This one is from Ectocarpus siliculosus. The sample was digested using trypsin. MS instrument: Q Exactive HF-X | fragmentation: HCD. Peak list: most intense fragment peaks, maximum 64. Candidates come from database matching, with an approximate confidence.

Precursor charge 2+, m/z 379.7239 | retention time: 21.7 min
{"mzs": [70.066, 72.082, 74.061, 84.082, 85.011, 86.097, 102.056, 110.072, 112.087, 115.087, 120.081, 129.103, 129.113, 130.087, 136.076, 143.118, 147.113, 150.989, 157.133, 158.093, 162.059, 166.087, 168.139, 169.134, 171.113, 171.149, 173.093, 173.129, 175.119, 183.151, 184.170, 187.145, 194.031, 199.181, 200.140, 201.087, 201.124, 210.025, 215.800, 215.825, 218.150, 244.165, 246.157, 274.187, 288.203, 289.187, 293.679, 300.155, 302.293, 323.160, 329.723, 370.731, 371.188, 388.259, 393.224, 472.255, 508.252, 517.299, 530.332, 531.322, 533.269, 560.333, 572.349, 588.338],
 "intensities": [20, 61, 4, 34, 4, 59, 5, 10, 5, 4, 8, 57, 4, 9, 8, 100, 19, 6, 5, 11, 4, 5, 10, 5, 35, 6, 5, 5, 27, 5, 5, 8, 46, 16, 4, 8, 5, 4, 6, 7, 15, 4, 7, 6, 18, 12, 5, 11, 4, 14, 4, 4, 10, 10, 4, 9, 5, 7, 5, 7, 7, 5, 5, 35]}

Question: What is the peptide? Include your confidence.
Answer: AVAEVAAK (confidence 0.99)

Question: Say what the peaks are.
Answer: immonium V (72.082) | immonium K-NH3 (84.082) | immonium E (102.056) | y1-H2O (129.103) | y1-NH3 (130.087) | a2 (143.118) | y1 (147.113) | b2 (171.113) | y2-H2O (200.140) | y2-NH3 (201.124) | y2 (218.150) | y3 (289.187) | internal VAE (300.155) | y4 (388.259) | y5 (517.299) | y6 (588.338)

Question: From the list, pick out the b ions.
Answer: b2.